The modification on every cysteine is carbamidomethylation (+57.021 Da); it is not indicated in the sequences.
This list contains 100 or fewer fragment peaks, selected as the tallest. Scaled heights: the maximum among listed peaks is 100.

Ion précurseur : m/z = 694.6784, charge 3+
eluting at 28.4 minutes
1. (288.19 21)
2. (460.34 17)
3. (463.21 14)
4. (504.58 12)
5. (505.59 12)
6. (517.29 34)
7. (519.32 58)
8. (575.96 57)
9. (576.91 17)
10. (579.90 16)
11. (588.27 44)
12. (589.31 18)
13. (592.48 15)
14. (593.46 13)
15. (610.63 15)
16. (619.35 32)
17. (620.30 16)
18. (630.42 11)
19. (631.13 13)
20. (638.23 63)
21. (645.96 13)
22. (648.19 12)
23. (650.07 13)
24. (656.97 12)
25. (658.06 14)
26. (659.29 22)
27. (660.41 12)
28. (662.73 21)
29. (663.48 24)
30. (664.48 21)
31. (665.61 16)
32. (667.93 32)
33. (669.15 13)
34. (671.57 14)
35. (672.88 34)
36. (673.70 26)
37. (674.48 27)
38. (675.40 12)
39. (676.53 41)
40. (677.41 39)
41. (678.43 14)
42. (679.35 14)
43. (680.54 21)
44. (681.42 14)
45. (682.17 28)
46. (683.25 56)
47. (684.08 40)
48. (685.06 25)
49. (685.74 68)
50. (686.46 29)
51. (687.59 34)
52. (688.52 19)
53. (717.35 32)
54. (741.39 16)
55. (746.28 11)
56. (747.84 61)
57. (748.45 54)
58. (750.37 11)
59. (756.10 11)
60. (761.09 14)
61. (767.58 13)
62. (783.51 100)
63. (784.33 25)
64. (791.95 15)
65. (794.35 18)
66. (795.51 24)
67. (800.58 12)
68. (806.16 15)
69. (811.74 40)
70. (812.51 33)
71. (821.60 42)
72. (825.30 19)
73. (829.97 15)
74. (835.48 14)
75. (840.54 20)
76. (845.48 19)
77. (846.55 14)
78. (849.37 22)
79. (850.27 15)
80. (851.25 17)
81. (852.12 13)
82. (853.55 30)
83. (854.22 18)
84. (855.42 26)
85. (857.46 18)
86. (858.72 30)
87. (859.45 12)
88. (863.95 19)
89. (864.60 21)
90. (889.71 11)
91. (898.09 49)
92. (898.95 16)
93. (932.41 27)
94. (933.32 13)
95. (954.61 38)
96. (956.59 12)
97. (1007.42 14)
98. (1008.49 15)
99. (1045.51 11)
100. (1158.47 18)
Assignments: y2 288.19 | y4 460.34 | y5 517.29 | b9++ 519.32 | b10++ 575.96 | y11++ 579.90 | y6 588.27 | y6 M+1 589.31 | b11++ 619.35 | b12++ 683.25 | y7 717.35 | b13++ 747.84 | b14++ 783.51 | b15++ 811.74 | y16++ or b16++ 840.54 | y8 845.48 | b17++ 898.09 | y9 932.41 | y9 M+1 933.32 | b18++ 954.61 | y10 1045.51 | y11 1158.47
Best hit: HQHM(ox)GAVFLLSQEAGGDLR (confidence 0.99)
Formula: C89H140N28O28S
Calculated monoisotopic mass: 2081.0113 Da
Intensity explained: 33%
Cleavages seen: 10 of 18
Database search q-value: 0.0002
From protein: Integrin alpha-3 (ITGA3, A0A3Q2HPF0)
Taxon: Equus caballus
Precursor neutral mass: 2081.013 Da
Order taken from the database: H1-F8, G16-D17

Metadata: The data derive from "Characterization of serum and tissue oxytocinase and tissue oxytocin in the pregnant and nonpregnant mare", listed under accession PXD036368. Species of origin: Equus caballus. The protease here was trypsin. The measurements were made on Orbitrap Fusion. Low-resolution MS/MS; allow 0.5 m/z on fragment masses.